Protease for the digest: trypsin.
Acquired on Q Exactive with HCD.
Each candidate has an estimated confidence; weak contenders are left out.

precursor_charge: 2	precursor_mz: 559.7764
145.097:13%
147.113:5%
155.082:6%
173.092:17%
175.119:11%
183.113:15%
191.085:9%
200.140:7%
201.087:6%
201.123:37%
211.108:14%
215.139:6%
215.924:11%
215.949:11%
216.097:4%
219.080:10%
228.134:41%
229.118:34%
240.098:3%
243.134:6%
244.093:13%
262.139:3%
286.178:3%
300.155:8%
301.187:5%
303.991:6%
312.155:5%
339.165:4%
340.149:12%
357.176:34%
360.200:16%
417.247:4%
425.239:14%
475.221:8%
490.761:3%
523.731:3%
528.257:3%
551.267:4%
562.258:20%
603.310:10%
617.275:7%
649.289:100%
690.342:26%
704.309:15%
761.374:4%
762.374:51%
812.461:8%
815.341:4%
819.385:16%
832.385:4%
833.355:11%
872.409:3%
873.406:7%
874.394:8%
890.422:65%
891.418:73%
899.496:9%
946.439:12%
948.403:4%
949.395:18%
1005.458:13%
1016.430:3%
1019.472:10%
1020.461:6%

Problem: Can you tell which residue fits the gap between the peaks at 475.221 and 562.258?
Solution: They sit 87.037 apart, and that matches serine (S) (residue mass 87.032).

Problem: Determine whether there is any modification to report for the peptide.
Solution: No, none to report.

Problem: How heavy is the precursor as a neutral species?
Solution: 1117.538 Da [(m/z − 1.00728) × 2].

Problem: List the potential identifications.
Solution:
#1 LNELSSDANR (99%)

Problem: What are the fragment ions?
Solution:
y1 175.12
int(LS-H2O) 183.11
a2 200.14
int(LS) 201.12
b2-NH3 211.11
int(EL-CO) 215.14
int(NE-CO) 216.10
b2 228.13
int(EL) 243.13
int(NE) 244.09
b3-H2O 339.17
b3-NH3 340.15
b3 357.18
y3 360.20
y4 475.22
parent-NH3++ 551.27
y5 562.26
y6 649.29
y7 762.37
y8-H2O 873.41
y8-NH3 874.39
y8 891.42
y9 1005.46
Probable second peptide in the scan: TALESPEEDK/2 at m/z 559.76, with y1 147.11, b2 173.09, y2 262.14, b3 286.18, y5 617.28, y6 704.31, y7 833.36, y8 946.44